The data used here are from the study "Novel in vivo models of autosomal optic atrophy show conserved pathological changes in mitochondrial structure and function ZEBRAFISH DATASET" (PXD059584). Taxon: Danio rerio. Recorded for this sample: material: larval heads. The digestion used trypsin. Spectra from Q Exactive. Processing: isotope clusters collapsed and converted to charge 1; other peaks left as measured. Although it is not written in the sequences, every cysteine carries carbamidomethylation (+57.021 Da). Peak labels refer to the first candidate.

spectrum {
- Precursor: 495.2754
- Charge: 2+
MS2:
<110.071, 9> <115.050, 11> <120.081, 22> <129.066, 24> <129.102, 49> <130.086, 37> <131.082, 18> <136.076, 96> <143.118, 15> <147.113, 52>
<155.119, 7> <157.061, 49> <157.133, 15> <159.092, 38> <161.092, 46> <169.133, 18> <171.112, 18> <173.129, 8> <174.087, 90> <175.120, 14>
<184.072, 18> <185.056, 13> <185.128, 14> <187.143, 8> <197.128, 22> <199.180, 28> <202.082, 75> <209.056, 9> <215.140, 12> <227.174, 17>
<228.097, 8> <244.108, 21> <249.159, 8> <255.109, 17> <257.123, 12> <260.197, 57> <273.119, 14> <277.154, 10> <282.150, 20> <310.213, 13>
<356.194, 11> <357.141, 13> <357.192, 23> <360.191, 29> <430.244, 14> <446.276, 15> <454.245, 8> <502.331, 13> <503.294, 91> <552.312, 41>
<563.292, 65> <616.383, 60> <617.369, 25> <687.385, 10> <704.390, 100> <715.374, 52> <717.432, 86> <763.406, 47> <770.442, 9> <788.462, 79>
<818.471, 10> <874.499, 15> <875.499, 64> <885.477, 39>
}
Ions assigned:
129.102 y1-H2O
130.086 y1-NH3
143.118 int(LG-CO)
147.113 y1
159.092 immonium W
171.112 int(LG)
174.087 a2
184.072 b2-H2O
185.056 b2-NH3
187.143 int(TL-CO)
197.128 int(TL-H2O)
202.082 b2
215.140 int(TL)
244.108 int(GW)
255.109 b3-H2O
260.197 y2
273.119 b3
357.141 b4-NH3
357.192 int(LGW)
446.276 y3
503.294 y4
616.383 y5
717.432 y6
788.462 y7
875.499 y8
Putative peptide: NSATLGWLK [0.99]
PTMs: none
Chemical formula: C45H72N12O13
Monoisotopic mass: 988.5342 Da
Error: +2.1 ppm